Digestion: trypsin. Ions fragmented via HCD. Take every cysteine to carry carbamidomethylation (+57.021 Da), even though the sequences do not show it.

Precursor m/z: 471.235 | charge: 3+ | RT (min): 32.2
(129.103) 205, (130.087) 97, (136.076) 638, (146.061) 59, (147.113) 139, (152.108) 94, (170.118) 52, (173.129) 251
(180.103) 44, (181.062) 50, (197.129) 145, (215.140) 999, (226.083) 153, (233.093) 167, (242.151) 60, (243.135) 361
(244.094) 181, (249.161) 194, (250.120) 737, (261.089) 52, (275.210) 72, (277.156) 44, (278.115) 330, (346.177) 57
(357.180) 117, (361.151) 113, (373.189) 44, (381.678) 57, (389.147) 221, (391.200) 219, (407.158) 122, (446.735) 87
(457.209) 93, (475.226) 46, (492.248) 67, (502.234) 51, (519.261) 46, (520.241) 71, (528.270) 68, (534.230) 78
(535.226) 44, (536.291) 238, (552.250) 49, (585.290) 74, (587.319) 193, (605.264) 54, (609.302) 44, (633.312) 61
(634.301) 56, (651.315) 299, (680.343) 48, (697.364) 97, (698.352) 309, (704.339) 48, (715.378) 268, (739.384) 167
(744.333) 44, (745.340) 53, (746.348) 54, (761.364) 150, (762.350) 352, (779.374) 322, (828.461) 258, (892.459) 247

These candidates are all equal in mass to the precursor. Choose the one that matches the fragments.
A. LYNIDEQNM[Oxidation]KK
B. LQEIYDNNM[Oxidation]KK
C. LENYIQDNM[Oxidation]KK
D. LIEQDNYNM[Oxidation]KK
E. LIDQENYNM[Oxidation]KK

C fits best. Matching the b and y ions to the spectrum gives 5 for A, 4 for B, 12 for C, 3 for D and 3 for E.

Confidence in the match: very high
Interpreted peaks: 129.103 y1-H2O; 130.087 y1-NH3; 136.076 Y immonium; 147.113 y1; 215.140 a2; 226.083 int(EN-H2O); 242.151 int(IQ); 243.135 b2; 244.094 int(EN); 249.161 int(YI-CO); 250.120 int(NY-CO); 275.210 y2; 277.156 int(YI); 278.115 int(NY); 357.180 b3; 381.678 y6-NH3²⁺; 389.147 int(ENY-H2O); 391.200 int(NYI); 407.158 int(ENY); 446.735 y7²⁺; 492.248 a4; 502.234 b4-H2O; 519.261 y4-NH3; 520.241 b4; 528.270 y8²⁺; 536.291 y4; 585.290 y9²⁺; 587.319 y5-CH4SO; 651.315 y5; 715.378 y6-CH4SO; 761.364 y6-H2O; 762.350 y6-NH3; 779.374 y6; 828.461 y7-CH4SO; 892.459 y7